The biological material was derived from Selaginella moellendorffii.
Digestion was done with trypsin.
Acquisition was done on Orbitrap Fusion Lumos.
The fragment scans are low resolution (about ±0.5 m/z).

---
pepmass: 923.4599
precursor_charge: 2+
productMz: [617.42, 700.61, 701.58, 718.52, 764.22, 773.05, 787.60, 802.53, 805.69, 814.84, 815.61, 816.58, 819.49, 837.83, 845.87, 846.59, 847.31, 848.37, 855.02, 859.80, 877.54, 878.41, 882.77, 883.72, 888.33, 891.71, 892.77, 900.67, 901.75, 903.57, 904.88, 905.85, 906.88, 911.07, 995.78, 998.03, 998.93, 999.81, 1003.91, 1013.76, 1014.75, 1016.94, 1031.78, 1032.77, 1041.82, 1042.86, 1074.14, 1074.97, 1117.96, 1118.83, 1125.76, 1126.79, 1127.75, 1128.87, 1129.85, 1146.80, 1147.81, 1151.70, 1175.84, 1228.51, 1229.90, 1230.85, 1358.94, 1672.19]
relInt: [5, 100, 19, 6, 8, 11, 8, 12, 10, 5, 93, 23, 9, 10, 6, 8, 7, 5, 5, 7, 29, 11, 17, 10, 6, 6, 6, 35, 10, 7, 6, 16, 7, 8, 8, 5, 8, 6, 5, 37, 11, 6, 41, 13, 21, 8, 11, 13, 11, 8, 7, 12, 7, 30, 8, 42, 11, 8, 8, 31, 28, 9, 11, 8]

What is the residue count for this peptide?
It contains 16 residues.

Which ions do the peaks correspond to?
700.61 [y6], 815.61 [y7], 1041.82 [y9], 1128.87 [y10], 1229.90 [y11], 1358.94 [y12], 773.05 [y13(2+)], 617.42 [b5], 718.52 [b6], 805.69 [b7], 1031.78 [b9], 1146.80 [b10], 764.22 [y13-H2O(2+)], 787.60 [b7-H2O], 900.67 [b8-H2O], 1013.76 [b9-H2O], 701.58 [y6+i], 816.58 [y7+i], 901.75 [b8-H2O+i], 1014.75 [b9-H2O+i], 1032.77 [b9+i], 1042.86 [y9+i], 1129.85 [y10+i], 1147.81 [b10+i], 1230.85 [y11+i]

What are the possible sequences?
1) GMLWETSLLDPEEGIR (firm, 99%)

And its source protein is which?
Citrate synthase (SELMODRAFT_228235, D8RSK2), residues 81 to 96; number of other genes with the same peptide: 1.

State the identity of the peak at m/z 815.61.
The peak at m/z 815.61 belongs to y7, i.e. the last 7 residues (DPEEGIR), charge 1+.

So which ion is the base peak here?
The identity of the m/z 700.61 peak is y6: the last 6 residues (PEEGIR), charge 1+.

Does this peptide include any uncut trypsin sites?
No.